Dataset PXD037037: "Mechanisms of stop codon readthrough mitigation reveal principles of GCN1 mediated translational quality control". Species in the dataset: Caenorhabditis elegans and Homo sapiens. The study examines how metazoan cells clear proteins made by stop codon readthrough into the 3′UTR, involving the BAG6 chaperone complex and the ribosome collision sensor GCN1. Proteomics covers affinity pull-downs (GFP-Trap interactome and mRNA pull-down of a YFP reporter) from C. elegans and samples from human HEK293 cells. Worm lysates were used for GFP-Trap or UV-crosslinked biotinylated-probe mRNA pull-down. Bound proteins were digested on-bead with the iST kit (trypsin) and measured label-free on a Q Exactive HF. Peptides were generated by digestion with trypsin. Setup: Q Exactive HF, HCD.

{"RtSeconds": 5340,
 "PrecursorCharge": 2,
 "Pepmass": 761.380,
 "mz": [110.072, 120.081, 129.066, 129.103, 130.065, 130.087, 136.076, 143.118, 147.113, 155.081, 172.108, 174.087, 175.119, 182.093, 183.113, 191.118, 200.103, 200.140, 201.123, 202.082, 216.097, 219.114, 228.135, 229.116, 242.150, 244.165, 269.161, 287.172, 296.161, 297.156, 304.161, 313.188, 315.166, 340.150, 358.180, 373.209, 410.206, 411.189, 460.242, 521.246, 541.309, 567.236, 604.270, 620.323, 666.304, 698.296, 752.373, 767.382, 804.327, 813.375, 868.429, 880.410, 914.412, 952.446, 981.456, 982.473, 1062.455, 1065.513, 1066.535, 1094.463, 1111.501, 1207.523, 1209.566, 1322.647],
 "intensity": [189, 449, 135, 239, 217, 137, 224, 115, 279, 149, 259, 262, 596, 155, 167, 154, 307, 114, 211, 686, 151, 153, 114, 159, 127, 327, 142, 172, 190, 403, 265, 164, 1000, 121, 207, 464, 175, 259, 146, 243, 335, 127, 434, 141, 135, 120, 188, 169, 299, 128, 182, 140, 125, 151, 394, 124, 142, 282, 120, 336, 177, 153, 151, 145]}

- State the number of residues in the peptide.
  Peptide length = 14 residues.

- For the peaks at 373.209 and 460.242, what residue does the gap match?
  The gap is 87.033, which matches serine (S), residue mass 87.032.

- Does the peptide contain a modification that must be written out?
  No, none to report.

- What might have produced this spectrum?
    QALDITSTMTSPEK (99%)

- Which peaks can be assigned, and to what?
  y1 147.113
y3 373.209
y4 460.242
y8 880.410
y9 981.456
y11 1209.566
y12 1322.647
b2 200.103
b3 313.188
y1-H2O 129.103
y1-NH3 130.087
b2-H2O 182.093
b3-NH3 296.161
b4-H2O 410.206
b4-NH3 411.189
a2 172.108
p-H2O++ 752.373

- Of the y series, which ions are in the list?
  y1, y3, y4, y8, y9, y11 and y12.

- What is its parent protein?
  Phospholipid-transporting ATPase tat-1 (tat-1, Q9U280, Caenorhabditis elegans), residues 177 to 190.